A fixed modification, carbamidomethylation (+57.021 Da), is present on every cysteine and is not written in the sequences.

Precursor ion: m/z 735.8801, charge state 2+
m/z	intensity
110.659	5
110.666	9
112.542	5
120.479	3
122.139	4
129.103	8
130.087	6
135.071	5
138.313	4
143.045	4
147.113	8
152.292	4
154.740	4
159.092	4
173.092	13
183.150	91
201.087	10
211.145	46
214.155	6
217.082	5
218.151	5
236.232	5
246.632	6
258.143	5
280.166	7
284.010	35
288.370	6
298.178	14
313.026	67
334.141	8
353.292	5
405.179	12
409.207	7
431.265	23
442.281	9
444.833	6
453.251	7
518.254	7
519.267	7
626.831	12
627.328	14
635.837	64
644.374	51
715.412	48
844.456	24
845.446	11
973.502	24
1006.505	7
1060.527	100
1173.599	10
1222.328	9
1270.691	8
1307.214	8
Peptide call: AEPLSEEAGGVNGLK [very strong]
Modified residues: none
Formula: C62H103N17O24
Precursor mass error: +6.4 ppm
Share of listed intensity explained: 66%
Bonds covered: 9 of 14
Protein's organism: Homo sapiens
Assignments: y1 147.113 | y4 431.265 | y7 644.374 | y8 715.412 | y9 844.456 | y10 973.502 | y11 1060.527 | y12 1173.599 | y13^2+ 635.837 | b2 201.087 | y1-H2O 129.103 | y1-NH3 130.087 | y13-H2O^2+ 626.831 | y13-NH3^2+ 627.328 | a2 173.092 | int. PL-CO 183.150 | int. PL 211.145 | int. SE 217.082 | int. PLS-H2O 280.166 | int. PLS 298.178

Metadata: The sample was taken from Homo sapiens. Fragmentation was done with HCD.